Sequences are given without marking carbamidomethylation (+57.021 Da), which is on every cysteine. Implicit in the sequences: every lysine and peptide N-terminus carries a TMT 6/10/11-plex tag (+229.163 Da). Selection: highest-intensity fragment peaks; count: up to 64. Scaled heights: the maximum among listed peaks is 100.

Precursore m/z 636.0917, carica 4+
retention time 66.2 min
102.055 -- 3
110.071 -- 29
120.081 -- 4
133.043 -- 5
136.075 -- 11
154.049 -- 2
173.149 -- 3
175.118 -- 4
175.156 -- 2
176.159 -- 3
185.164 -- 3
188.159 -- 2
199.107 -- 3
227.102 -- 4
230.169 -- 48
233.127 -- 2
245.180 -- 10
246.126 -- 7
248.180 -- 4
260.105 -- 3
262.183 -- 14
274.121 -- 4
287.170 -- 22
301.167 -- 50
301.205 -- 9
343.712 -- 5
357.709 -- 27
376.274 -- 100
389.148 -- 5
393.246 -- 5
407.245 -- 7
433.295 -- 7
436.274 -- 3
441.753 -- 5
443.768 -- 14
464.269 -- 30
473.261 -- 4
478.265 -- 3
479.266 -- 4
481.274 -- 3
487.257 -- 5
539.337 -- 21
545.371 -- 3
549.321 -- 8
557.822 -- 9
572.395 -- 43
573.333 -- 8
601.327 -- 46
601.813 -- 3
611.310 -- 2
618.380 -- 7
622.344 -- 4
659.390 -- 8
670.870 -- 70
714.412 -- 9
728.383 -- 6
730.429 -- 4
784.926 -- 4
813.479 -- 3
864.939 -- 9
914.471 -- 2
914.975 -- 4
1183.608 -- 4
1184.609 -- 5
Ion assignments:
376.27 y_1 +K
433.30 y_2 +G
659.39 y_4 +PE
730.43 y_5 +A
443.77 y_6^2 +R
557.82 y_8^2 +LD
622.34 y_9^2 +E
670.87 y_10^2 +P
728.38 y_11^2 +D
784.93 y_12^2 +L
864.94 y_13^2 +C
914.47 y_14^2 +V
301.21 b_1 +A
464.27 b_2 +Y
601.33 b_3 +H
301.17 b_3^2
714.41 b_4 +L
357.71 b_4^2
813.48 b_5 +V
407.25 b_5^2
487.26 b_6^2 +C
1183.61 b_8-H2O
436.27 a_2
573.33 a_3
199.11 internal PE-CO
227.10 internal PE
246.13 internal CL-CO
260.11 internal VC
274.12 internal CL
389.15 internal CLD
611.31 internal PELDR
102.06 imm E
110.07 imm H
133.04 imm C(cam)
136.08 imm Y
230.17 cleaved tag
914.98 y_14^2 isotope
1184.61 b_8-H2O isotope
Candidate: AYHLVCLDPELDRAPEGK
Confidence: confident, 99%
Modifications: only the fixed ones | Formula: C107[13C]8H183N27[15N]2O33S | Monoisotopic mass: 2540.3463 Da | Matched intensity: 75% | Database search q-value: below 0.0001 | Source protein: Chromodomain helicase DNA binding protein 3 (Chd3, B1AR17) | Residues: 453-470 | Taxon: Mus musculus | Precursor neutral mass: 2540.338 Da | Order not fixed by the main ion series: L11-D12, P15-E16

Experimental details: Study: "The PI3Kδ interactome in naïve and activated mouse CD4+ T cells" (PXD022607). This sample is of Mus musculus origin. Sample conditions: material: CD4+ T cell blasts; extract: streptavidin affinity purification; mixed: p110δ-AviTag vs control pull-down, unstimulated vs TCR-stimulated. The digesting enzyme was trypsin. Tandem mass spectra were obtained on Q Exactive Plus by means of HCD fragmentation.